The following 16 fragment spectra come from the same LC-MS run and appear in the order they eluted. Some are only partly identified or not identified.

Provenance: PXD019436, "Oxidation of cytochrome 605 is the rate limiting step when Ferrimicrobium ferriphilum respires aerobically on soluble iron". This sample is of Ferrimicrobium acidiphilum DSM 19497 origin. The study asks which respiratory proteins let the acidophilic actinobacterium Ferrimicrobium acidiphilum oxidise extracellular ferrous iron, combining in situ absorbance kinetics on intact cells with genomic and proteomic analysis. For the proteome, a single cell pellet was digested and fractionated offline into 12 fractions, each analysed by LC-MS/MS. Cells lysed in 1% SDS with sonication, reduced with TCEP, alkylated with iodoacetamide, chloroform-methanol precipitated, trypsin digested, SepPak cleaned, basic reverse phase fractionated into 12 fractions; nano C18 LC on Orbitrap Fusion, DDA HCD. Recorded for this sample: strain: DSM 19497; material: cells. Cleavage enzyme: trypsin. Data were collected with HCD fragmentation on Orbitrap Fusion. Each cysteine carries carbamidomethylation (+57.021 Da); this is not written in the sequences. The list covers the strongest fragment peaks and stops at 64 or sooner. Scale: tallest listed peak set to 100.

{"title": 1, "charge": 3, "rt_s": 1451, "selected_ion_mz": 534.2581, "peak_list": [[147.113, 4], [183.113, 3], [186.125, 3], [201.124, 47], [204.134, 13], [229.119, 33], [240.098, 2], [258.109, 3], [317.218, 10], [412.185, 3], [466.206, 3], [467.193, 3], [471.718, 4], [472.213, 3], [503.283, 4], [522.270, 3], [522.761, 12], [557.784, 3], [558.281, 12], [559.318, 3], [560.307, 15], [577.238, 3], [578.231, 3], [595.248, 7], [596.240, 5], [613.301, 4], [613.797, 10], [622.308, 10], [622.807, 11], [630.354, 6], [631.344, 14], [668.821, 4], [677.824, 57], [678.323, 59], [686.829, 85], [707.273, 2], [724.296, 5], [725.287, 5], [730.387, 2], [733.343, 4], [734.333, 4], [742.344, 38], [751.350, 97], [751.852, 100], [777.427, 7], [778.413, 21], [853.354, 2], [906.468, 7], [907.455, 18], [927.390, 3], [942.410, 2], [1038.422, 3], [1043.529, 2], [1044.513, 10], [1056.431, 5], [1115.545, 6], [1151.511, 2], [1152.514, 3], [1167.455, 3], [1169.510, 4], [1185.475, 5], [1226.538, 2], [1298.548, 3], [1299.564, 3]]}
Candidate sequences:
#1 VEQ[+0.9840]QAHEFAGGQ[+0.9840]LGK: 0.80
#2 VEQQ[+0.9840]AHEFAGGQ[+0.9840]LGK: 0.20
Neutral mass: 1599.752 Da
Interpreted peaks for the first candidate:
147.113: y_1 +K
204.134: y_2 +G
317.218: y_3 +L
503.283: y_5 +GQ[+0.9840]
560.307: y_6 +G
631.344: y_7 +A
778.413: y_8 +F
907.455: y_9 +E
1044.513: y_10 +H
522.761: y_10 2+
1115.545: y_11 +A
558.281: y_11 2+
622.308: y_12 2+ +Q
686.829: y_13 2+ +Q[+0.9840]
751.350: y_14 2+ +E
229.119: b_2 +VE
412.185: b_7 2+
186.125: y_2-H2O
613.301: y_12-H2O 2+
613.797: y_12-NH3 2+
677.824: y_13-H2O 2+
678.323: y_13-NH3 2+
742.344: y_14-H2O 2+
201.124: a_2
258.109: int. Q[+0.9840]Q
466.206: int. Q[+0.9840]QAH
622.807: y_12 2+ iso1
751.852: y_14 2+ iso1

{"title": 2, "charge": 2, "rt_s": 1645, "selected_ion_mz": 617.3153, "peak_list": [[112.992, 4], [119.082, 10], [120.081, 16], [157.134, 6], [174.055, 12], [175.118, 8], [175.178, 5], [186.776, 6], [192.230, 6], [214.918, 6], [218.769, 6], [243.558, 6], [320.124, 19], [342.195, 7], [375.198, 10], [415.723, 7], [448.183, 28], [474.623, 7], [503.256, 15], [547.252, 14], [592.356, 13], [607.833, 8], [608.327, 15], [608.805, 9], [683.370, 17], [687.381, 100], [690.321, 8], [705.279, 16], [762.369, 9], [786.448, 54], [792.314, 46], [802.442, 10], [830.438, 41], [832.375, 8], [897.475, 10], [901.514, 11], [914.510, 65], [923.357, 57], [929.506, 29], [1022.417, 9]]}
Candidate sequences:
#1 TW[+31.9898]QVALQEAR: 0.90
Precursor mass error: +0.9 ppm
Share of listed intensity explained: 45%
Cleavages seen: 6 of 9
Neutral mass: 1232.616 Da
Order not fixed by the main ion series: T1-W2, A5-L6, E8-A9
Interpreted peaks:
175.118: y_1 +R
375.198: y_3 +EA
503.256: y_4 +Q
687.381: y_6 +AL
786.448: y_7 +V
914.510: y_8 +Q
320.124: b_2 +TW[+31.9898]
448.183: b_3 +Q
547.252: b_4 +V
897.475: y_8-NH3
608.805: parent-NH3 2+

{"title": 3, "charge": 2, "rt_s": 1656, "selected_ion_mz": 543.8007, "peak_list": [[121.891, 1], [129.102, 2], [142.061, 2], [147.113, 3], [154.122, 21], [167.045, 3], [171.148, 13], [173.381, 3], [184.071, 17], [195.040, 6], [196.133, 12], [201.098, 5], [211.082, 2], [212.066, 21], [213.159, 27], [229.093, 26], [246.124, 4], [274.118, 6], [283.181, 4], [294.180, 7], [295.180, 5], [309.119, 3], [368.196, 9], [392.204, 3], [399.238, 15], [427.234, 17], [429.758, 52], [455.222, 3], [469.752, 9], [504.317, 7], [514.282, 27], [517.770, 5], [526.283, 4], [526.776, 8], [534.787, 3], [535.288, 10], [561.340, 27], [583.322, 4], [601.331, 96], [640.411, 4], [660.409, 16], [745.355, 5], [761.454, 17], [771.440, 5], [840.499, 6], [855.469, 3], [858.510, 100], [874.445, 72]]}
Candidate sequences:
#1 NNPTVGPIFK: 0.99
Precursor mass error: -0.1 ppm
Share of listed intensity explained: 42%
Cleavages seen: 7 of 9
Neutral mass: 1085.587 Da
Order not fixed by the main ion series: P7-I8
Interpreted peaks:
147.113: y_1 +K
294.180: y_2 +F
504.317: y_4 +PI
561.340: y_5 +G
660.409: y_6 +V
761.454: y_7 +T
858.510: y_8 +P
429.758: y_8 2+
229.093: b_2 +NN
129.102: y_1-H2O
840.499: y_8-H2O
211.082: b_2-H2O
212.066: b_2-NH3
309.119: b_3-NH3
201.098: a_2
535.288: parent-NH3 2+

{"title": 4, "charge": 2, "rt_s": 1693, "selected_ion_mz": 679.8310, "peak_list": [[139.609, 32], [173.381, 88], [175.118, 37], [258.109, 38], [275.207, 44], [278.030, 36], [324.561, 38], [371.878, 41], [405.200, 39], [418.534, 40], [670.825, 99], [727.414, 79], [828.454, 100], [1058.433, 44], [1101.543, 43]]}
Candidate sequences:
#1 QEDSATGGPDLLR: 0.90
Precursor mass error: +0.1 ppm
Share of listed intensity explained: 50%
Cleavages seen: 4 of 12
Neutral mass: 1357.647 Da
Order not fixed by the main ion series: Q1-E2, D3-A5, G7-L12
Interpreted peaks:
175.118: y_1 +R
727.414: y_7
828.454: y_8 +T
1101.543: y_11 +DSA
258.109: b_2 +QE
670.825: parent-H2O 2+

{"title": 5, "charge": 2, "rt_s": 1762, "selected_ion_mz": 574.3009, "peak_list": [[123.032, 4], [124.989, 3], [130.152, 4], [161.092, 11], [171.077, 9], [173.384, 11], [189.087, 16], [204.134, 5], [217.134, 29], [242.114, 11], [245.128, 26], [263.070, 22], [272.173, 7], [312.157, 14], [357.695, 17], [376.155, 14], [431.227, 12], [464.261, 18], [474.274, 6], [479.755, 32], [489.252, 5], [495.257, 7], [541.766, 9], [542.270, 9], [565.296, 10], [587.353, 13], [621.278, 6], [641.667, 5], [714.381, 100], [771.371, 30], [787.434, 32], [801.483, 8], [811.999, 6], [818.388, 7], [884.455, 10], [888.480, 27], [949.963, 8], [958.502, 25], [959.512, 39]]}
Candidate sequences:
#1 TSATAELDALR: 0.99
Precursor mass error: -0.7 ppm
Share of listed intensity explained: 28%
Cleavages seen: 5 of 10
Neutral mass: 1146.587 Da
Order not fixed by the main ion series: T1-S2, A5-E6, D8-R11
Interpreted peaks:
474.274: y_4
587.353: y_5 +L
787.434: y_7 +AE
888.480: y_8 +T
959.512: y_9 +A
189.087: b_2 +TS
171.077: b_2-H2O
242.114: b_3-H2O
161.092: a_2
565.296: parent-H2O 2+

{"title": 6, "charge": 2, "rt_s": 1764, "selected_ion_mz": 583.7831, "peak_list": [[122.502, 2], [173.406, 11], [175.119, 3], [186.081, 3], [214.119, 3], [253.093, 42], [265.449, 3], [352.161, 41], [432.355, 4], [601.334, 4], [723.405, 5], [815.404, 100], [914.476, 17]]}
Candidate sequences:
#1 DHVPWLEDR: 0.70
#2 anything else: 0.30
Neutral mass: 1165.552 Da
Interpreted peaks:
175.119: y_1 +R
815.404: y_6
914.476: y_7 +V
253.093: b_2 +DH
352.161: b_3 +V

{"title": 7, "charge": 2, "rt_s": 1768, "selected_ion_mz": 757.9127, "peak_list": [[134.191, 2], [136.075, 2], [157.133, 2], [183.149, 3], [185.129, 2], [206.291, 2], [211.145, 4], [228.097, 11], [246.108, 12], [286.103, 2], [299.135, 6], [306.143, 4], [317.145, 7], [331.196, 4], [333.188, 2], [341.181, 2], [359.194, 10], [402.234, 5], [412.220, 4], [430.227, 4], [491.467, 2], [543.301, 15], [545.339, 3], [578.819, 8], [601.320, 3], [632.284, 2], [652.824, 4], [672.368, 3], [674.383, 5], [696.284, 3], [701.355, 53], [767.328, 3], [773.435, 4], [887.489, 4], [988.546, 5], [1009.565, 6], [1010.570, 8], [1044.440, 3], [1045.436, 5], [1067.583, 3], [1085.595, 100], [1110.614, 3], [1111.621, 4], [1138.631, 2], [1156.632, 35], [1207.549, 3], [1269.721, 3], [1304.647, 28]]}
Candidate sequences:
#1 SSAIAPTNVELVASR: 0.99
Precursor mass error: +0.5 ppm
Share of listed intensity explained: 59%
Cleavages seen: 8 of 14
Neutral mass: 1513.811 Da
Order not fixed by the main ion series: S1-A3, N8-V9, L11-V12, A13-R15
Interpreted peaks:
333.188: y_3 +ASR
545.339: y_5 +LV
674.383: y_6 +E
887.489: y_8 +NV
988.546: y_9 +T
1085.595: y_10 +P
543.301: y_10 2+
1156.632: y_11 +A
578.819: y_11 2+
1269.721: y_12 +I
246.108: b_3 +SSA
359.194: b_4 +I
430.227: b_5 +A
1067.583: y_10-H2O
1138.631: y_11-H2O
228.097: b_3-H2O
341.181: b_4-H2O
412.220: b_5-H2O
331.196: a_4
402.234: a_5
157.133: int. AI-CO
185.129: int. AI

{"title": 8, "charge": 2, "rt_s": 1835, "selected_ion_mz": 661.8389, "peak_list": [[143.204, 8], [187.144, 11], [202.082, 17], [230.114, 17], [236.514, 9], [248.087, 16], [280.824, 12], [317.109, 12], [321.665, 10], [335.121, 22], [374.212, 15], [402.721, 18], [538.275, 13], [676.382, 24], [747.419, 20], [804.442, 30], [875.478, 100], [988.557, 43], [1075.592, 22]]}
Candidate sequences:
#1 HGPSLAIAGAISND: 0.90
Precursor mass error: +0.5 ppm
Share of listed intensity explained: 81%
Cleavages seen: 6 of 13
Neutral mass: 1321.663 Da
Order not fixed by the main ion series: H1-I7, N13-D14
Interpreted peaks:
248.087: y_2 +ND
335.121: y_3 +S
676.382: b_7
747.419: b_8 +A
374.212: b_8 2+
804.442: b_9 +G
402.721: b_9 2+
875.478: b_10 +A
988.557: b_11 +I
1075.592: b_12 +S
317.109: y_3-H2O
202.082: int. SN

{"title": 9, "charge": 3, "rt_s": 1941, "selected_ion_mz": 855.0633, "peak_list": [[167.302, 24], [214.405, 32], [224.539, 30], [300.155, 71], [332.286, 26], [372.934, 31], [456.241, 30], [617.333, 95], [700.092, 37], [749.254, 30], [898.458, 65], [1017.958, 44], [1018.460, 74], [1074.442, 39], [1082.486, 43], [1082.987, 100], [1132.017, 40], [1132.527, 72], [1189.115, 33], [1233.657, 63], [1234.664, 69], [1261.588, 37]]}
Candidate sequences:
#1 GELVEDNSTENIFTDPQHPYTR at M+1: 0.90
Share of listed intensity explained: 54%
Cleavages seen: 6 of 21
Neutral mass: 2562.168 Da (M+1 peak)
Order not fixed by the main ion series: G1-L3, D6-E10, N11-I12, F13-D15, P16-R22
Interpreted peaks:
898.458: y_7
1261.588: y_10 +FTD
1017.958: y_17 2+
1082.486: y_18 2+ +E
1132.017: y_19 2+ +V
300.155: b_3 +GEL
1074.442: b_10
1018.460: y_17 2+ iso1
1082.987: y_18 2+ iso1
1132.527: y_19 2+ iso1

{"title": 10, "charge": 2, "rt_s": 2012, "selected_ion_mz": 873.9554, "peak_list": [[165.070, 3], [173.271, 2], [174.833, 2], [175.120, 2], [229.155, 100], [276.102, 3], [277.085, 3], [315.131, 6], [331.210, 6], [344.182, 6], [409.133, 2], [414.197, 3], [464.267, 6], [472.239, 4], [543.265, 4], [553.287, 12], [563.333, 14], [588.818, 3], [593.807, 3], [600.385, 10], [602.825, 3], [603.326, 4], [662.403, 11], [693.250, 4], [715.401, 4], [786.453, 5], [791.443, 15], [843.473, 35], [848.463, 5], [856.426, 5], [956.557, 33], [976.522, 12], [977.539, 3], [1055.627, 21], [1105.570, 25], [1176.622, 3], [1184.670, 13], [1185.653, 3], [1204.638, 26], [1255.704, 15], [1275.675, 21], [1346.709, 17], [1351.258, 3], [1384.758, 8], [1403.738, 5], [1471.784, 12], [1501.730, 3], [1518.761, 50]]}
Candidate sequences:
#1 VHLNVVEGQEVAAGDPL: 0.99
Precursor mass error: +0.8 ppm
Share of listed intensity explained: 63%
Cleavages seen: 12 of 16
Neutral mass: 1745.896 Da
Order not fixed by the main ion series: V1-N4, P16-L17
Interpreted peaks:
229.155: y_2 +PL
344.182: y_3 +D
472.239: y_5 +AG
464.267: b_4
563.333: b_5 +V
662.403: b_6 +V
791.443: b_7 +E
848.463: b_8 +G
976.522: b_9 +Q
1105.570: b_10 +E
553.287: b_10 2+
1204.638: b_11 +V
602.825: b_11 2+
1275.675: b_12 +A
1346.709: b_13 +A
1403.738: b_14 +G
1518.761: b_15 +D
1501.730: b_15-NH3
315.131: int. EGQ
414.197: int. VEGQ
603.326: b_11 2+ iso1

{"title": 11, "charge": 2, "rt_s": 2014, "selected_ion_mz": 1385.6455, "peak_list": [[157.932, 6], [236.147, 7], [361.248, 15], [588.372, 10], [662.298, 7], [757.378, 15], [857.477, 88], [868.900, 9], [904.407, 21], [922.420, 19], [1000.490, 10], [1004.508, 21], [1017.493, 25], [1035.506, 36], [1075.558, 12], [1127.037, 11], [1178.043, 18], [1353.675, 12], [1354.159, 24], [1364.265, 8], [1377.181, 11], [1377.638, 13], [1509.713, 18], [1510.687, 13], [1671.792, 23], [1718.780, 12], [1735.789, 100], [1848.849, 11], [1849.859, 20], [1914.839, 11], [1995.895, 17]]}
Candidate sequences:
#1 TTDVTGSIM[+15.9949]LPEGTEM[+31.9898]AMPGDNITIK: 0.20
#2 TTDVTGSIM[+15.9949]LPEGTEMAM[+31.9898]PGDNITIK: 0.15
#3 anything else: 0.65
Neutral mass: 2769.276 Da
Interpreted peaks for the first candidate:
361.248: y_3 +TIK
588.372: y_5 +NI
857.477: y_8 +PGD
1509.713: y_14
1735.789: y_16 +PE
1848.849: y_17 +L
1995.895: y_18 +M[+15.9949]
1127.037: y_21 2+ +GSI
662.298: b_7
922.420: b_9 +IM[+15.9949]
1035.506: b_10 +L
1718.780: y_16-NH3
757.378: b_8-H2O
904.407: b_9-H2O
1017.493: b_10-H2O
1849.859: y_17 iso1

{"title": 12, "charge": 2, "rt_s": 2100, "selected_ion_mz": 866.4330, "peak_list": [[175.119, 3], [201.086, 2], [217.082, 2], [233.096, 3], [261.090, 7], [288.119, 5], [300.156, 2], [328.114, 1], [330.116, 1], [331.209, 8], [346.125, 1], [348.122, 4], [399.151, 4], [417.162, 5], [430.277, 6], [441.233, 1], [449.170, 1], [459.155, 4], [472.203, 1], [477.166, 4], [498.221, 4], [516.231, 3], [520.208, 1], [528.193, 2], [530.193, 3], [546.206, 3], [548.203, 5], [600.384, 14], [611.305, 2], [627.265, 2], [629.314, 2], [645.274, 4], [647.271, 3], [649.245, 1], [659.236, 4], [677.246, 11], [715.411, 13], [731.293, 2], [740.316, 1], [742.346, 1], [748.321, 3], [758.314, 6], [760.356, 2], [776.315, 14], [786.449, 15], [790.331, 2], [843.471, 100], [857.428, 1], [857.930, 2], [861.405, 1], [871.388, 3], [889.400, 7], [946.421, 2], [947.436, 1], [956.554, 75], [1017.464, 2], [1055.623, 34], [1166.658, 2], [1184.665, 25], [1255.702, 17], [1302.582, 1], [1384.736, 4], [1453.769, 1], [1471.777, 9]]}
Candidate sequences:
#1 MQ[+0.9840]SEAEVLGADGIVGVR: 0.95
Precursor mass error: +0.3 ppm
Share of listed intensity explained: 90%
Cleavages seen: 13 of 16
Neutral mass: 1730.851 Da
Order not fixed by the main ion series: M1-Q2, G12-I13, G15-V16
Interpreted peaks:
175.119: y_1 +R
331.209: y_3 +GV
430.277: y_4 +V
600.384: y_6 +GI
715.411: y_7 +D
786.449: y_8 +A
843.471: y_9 +G
956.554: y_10 +L
1055.623: y_11 +V
1184.665: y_12 +E
1255.702: y_13 +A
1384.736: y_14 +E
1471.777: y_15 +S
261.090: b_2 +MQ[+0.9840]
348.122: b_3 +S
477.166: b_4 +E
548.203: b_5 +A
677.246: b_6 +E
776.315: b_7 +V
889.400: b_8 +L
946.421: b_9 +G
1017.464: b_10 +A
1302.582: b_13 +DGI
1166.658: y_12-H2O
1453.769: y_15-H2O
330.116: b_3-H2O
459.155: b_4-H2O
530.193: b_5-H2O
659.236: b_6-H2O
871.388: b_8-H2O
233.096: a_2
449.170: a_4
520.208: a_5
748.321: a_7
861.405: a_8
857.428: parent-H2O 2+
201.086: int. EA
217.082: int. Q[+0.9840]S
288.119: int. SEA
300.156: int. AEV
328.114: int. Q[+0.9840]SE-H2O
346.125: int. Q[+0.9840]SE
417.162: int. Q[+0.9840]SEA
857.930: parent-H2O 2+ iso1

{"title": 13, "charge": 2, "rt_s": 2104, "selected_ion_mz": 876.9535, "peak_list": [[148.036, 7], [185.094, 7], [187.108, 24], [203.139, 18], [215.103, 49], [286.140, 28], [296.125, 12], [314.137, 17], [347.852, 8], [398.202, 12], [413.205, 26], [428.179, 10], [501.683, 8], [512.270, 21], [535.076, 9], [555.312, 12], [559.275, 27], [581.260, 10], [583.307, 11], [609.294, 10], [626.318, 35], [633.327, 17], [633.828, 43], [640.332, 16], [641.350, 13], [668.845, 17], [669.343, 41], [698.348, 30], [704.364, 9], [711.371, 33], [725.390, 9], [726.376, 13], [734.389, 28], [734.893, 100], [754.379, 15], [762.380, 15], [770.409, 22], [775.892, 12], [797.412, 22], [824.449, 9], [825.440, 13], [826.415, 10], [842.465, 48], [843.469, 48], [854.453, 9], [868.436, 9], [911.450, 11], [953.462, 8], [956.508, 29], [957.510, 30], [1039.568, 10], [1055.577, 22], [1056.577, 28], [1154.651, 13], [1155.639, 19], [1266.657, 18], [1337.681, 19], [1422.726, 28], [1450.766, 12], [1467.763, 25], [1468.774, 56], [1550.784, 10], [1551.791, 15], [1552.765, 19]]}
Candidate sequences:
#1 DVAPSEVVNPGDKIEAL: 0.99
Precursor mass error: -1.0 ppm
Share of listed intensity explained: 59%
Cleavages seen: 8 of 16
Neutral mass: 1751.892 Da
Order not fixed by the main ion series: D1-V2, P4-E6, P10-I14, A16-L17
Interpreted peaks:
203.139: y_2 +AL
842.465: y_8
956.508: y_9 +N
1055.577: y_10 +V
1154.651: y_11 +V
1467.763: y_14 +PSE
734.389: y_14 2+
215.103: b_2 +DV
286.140: b_3 +A
698.348: b_7
797.412: b_8 +V
911.450: b_9 +N
711.371: b_14 2+
1550.784: b_15 +E
775.892: b_15 2+
824.449: y_8-H2O
825.440: y_8-NH3
1266.657: y_12-NH3
633.828: y_12-NH3 2+
1450.766: y_14-NH3
725.390: y_14-H2O 2+
581.260: b_6-H2O
187.108: a_2
868.436: parent-NH3 2+
296.125: int. PSE-H2O
314.137: int. PSE
398.202: int. PGDK
413.205: int. PSEV
512.270: int. PSEVV
626.318: int. PSEVVN
640.332: int. PGDKIE
843.469: y_8 iso1
957.510: y_9 iso1
1056.577: y_10 iso1
1551.791: b_15 iso1

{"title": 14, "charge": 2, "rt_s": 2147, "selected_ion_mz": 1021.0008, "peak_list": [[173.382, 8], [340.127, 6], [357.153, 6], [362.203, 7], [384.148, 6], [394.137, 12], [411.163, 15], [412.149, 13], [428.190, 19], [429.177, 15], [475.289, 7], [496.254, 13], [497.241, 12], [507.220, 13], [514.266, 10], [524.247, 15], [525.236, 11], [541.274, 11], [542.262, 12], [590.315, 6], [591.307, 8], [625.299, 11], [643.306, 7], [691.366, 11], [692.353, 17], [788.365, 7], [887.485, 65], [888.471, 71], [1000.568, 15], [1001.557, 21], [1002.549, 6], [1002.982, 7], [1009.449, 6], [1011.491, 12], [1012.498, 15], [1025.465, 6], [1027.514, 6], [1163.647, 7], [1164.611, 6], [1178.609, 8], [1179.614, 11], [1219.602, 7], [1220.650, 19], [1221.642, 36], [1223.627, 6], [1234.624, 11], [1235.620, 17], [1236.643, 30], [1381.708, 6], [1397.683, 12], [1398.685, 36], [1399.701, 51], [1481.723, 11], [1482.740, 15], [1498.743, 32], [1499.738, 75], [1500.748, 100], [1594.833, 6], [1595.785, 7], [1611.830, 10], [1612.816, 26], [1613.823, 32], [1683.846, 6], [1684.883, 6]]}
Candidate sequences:
#1 AGNNAITYGYLPDTDLSQK: 0.75
#2 anything else: 0.25
Neutral mass: 2039.987 Da
Interpreted peaks:
362.203: y_3 +SQK
475.289: y_4 +L
590.315: y_5 +D
691.366: y_6 +T
1399.701: y_12
1500.748: y_13 +T
1613.823: y_14 +I
357.153: b_4
428.190: b_5 +A
541.274: b_6 +I
1025.465: b_10
1235.620: b_12 +LP
1219.602: y_11-NH3
1482.740: y_13-H2O
1595.785: y_14-H2O
340.127: b_4-NH3
411.163: b_5-NH3
524.247: b_6-NH3
625.299: b_7-NH3
788.365: b_8-NH3
1012.498: parent-NH3 2+
497.241: int. YGYL

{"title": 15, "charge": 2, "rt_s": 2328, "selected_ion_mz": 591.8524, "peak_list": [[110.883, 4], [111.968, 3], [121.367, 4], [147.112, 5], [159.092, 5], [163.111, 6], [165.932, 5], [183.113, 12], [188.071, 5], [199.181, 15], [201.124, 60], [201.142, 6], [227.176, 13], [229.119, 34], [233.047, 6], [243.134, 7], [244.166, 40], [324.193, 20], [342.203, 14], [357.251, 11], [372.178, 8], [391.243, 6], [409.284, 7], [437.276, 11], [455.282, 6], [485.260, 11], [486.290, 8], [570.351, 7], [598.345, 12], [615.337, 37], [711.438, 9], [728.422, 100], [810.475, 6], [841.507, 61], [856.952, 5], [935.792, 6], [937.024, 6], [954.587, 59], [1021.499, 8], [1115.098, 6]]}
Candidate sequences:
#1 EVLLLEELPK: 0.99
Precursor mass error: -0.4 ppm
Share of listed intensity explained: 80%
Cleavages seen: 8 of 9
Neutral mass: 1181.690 Da
Order not fixed by the main ion series: E1-V2
Interpreted peaks:
147.112: y_1 +K
244.166: y_2 +P
357.251: y_3 +L
486.290: y_4 +E
615.337: y_5 +E
728.422: y_6 +L
841.507: y_7 +L
954.587: y_8 +L
229.119: b_2 +EV
342.203: b_3 +L
455.282: b_4 +L
324.193: b_3-H2O
437.276: b_4-H2O
201.124: a_2
199.181: int. LL-CO
227.176: int. LL
243.134: int. LE
372.178: int. LEE
485.260: int. LLEE

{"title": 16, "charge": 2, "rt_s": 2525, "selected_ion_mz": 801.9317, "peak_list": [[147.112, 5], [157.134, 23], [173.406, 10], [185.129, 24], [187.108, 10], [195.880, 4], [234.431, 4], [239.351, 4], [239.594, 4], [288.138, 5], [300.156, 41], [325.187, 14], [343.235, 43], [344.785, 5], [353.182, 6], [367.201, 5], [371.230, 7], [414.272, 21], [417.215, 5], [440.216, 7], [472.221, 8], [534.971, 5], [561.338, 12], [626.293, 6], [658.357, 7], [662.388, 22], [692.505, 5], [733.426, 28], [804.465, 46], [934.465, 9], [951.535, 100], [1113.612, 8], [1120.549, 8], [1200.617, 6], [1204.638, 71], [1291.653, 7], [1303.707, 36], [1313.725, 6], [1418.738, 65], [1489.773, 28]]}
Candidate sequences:
#1 IADVN[-17.0265]GVFAATFAPVK: 0.70
#2 anything else: 0.30
Neutral mass: 1601.849 Da
Interpreted peaks:
147.112: y_1 +K
343.235: y_3 +PV
414.272: y_4 +A
561.338: y_5 +F
662.388: y_6 +T
733.426: y_7 +A
804.465: y_8 +A
951.535: y_9 +F
1204.638: y_12 +N[-17.0265]GV
1303.707: y_13 +V
1418.738: y_14 +D
1489.773: y_15 +A
185.129: b_2 +IA
300.156: b_3 +D
157.134: a_2
353.182: int. VN[-17.0265]GV
417.215: int. TFAP